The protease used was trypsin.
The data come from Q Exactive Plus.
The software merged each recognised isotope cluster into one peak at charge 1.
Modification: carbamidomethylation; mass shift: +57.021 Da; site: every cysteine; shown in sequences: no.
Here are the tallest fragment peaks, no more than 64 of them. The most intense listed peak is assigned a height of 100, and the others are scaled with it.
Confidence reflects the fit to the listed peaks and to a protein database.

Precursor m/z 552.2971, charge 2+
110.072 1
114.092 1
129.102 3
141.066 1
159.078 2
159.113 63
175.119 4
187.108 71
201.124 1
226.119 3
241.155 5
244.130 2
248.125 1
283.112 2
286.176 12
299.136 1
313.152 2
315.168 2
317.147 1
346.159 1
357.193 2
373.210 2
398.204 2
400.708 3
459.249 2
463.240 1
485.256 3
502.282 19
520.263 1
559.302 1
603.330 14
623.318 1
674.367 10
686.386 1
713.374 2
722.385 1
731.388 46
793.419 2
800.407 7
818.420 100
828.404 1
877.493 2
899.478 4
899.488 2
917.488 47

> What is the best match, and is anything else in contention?
SVVSGATPVMR
Probability correct: 99%
Competing matches: nothing close

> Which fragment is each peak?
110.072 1 ?
114.092 1 ?
129.102 3 ?
141.066 1 ?
159.078 2 ?
159.113 63 a2
175.119 4 y1
187.108 71 b2
201.124 1 ?
226.119 3 internal VSG-18
241.155 5 ?
244.130 2 internal VSG
248.125 1 ?
283.112 2 ?
286.176 12 b3
299.136 1 ?
313.152 2 ?
315.168 2 internal VSGA
317.147 1 internal SGAT
346.159 1 ?
357.193 2 y7-18(2+)
373.210 2 b4
398.204 2 ?
400.708 3 y8-18(2+)
459.249 2 y9(2+)
463.240 1 ?
485.256 3 y4-17
502.282 19 y4
520.263 1 ?
559.302 1 ?
603.330 14 y5
623.318 1 ?
674.367 10 y6
686.386 1 ?
713.374 2 y7-18
722.385 1 ?
731.388 46 y7
793.419 2 ?
800.407 7 y8-18
818.420 100 y8
828.404 1 ?
877.493 2 ?
899.478 4 y9-18
899.488 2 ?
917.488 47 y9

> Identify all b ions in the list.
b2, b3 and b4.